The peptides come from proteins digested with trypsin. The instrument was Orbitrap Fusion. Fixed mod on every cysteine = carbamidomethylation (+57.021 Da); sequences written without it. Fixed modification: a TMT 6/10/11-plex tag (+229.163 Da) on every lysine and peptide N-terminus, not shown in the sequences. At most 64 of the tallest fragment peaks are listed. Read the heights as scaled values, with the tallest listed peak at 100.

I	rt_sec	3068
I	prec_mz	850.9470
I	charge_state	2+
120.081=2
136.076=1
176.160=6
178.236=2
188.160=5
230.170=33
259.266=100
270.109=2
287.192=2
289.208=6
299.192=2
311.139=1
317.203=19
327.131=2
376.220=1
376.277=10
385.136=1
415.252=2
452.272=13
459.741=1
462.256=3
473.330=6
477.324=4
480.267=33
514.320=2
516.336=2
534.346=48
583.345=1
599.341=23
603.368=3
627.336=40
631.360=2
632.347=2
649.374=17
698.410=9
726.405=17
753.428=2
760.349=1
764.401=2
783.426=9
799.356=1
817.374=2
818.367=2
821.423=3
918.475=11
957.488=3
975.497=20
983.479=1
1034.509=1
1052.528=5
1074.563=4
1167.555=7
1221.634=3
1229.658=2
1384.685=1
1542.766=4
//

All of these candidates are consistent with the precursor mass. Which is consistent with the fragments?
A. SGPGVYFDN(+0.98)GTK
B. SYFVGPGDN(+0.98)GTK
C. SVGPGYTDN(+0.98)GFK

Candidate B: SYFVGPGDN(+0.98)GTK.

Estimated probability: 99%
Labelled peaks:
376.277 → y1 +K
477.324 → y2 +T
534.346 → y3 +G
649.374 → y4 +N(+0.98)
764.401 → y5 +D
821.423 → y6 +G
918.475 → y7 +P
459.741 → y7++
975.497 → y8 +G
1074.563 → y9 +V
1221.634 → y10 +F
317.203 → b1 +S
480.267 → b2 +Y
627.336 → b3 +F
726.405 → b4 +V
783.426 → b5 +G
1052.528 → b8 +PGD
1167.555 → b9 +N(+0.98)
516.336 → y3-H2O
631.360 → y4-H2O
632.347 → y4-NH3
957.488 → y8-H2O
462.256 → b2-H2O
1034.509 → b8-H2O
289.208 → a1
452.272 → a2
599.341 → a3
698.410 → a4
270.109 → internal PGD
311.139 → internal YF
327.131 → internal GPGD
385.136 → internal PGDN(+0.98)
120.081 → imm. F
136.076 → imm. Y
230.170 → tag ion